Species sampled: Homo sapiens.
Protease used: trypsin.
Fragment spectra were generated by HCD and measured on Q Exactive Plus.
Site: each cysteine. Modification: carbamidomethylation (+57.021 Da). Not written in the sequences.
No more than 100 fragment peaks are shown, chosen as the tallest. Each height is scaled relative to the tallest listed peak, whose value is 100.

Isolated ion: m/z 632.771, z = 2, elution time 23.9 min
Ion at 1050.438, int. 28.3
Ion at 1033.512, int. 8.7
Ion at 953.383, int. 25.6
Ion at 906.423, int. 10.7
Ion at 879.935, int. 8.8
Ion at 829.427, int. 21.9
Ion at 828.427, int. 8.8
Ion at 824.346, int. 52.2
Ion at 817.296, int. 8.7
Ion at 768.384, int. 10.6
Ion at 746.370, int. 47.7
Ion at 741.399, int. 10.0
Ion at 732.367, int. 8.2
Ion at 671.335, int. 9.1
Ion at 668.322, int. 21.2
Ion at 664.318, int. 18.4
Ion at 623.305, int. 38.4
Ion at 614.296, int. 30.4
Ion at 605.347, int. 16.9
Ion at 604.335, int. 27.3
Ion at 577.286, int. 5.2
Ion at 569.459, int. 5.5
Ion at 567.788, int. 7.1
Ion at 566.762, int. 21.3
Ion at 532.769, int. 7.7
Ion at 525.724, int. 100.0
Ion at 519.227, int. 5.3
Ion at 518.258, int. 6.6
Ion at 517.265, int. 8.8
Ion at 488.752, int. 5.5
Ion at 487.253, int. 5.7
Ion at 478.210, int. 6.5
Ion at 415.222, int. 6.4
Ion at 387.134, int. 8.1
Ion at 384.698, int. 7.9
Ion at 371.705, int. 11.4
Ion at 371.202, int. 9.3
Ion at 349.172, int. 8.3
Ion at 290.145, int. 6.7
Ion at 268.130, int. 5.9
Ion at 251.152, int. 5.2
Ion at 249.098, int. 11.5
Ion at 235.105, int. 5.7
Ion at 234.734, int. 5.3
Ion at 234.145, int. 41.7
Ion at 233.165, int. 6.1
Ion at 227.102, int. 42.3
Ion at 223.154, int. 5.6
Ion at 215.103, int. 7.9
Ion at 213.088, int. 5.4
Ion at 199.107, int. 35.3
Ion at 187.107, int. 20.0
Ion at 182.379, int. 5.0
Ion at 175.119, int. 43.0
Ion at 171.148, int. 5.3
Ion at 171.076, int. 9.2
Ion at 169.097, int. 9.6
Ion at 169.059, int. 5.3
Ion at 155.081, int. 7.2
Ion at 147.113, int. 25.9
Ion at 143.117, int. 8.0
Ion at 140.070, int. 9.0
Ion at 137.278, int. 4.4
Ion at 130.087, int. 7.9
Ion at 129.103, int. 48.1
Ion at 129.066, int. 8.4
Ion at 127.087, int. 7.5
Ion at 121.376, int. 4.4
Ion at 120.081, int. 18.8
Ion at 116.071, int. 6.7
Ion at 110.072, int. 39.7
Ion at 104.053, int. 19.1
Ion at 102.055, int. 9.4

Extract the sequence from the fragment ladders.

Precursor m/z 632.771, charge 2+, neutral mass 1263.527 Da.

Reading from the C-terminal end, the y series starts at water plus a proton (19.018):
y1 147.113: +128.095 = K
y2 234.145: +87.032 = S
y3 349.172: +115.027 = D
y4 478.210: +129.038 = E
y5 577.286: +99.076 = V
y6 664.318: +87.032 = S
y7 824.346: +160.028 = C(+57.02)
y8 953.383: +129.037 = E
y9 1050.438: +97.055 = P
Last y -> MH+ (whole peptide): 214.10 = a gap that may be D + V (this step gives no order)

So far the sequence reads (214.10 Da)PECSVEDSK, with masses in place of the unread parts.

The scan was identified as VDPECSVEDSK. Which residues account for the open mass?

VD accounts for the 214.10 gap (calc. 214.095).
Total: 1263.529 Da calculated, 1263.527 Da from the precursor.

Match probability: 0.99
Identified fragments: imm. E 102.055 | y1-H2O 129.103 | y1-NH3 130.087 | y1 147.113 | a2 187.107 | b2 215.103 | y2 234.145 | y3 349.172 | PEC internal 387.134 | y4 478.210 | y9(2+) 525.724 | y5 577.286 | y6 664.318 | y7 824.346 | y8 953.383 | y9 1050.438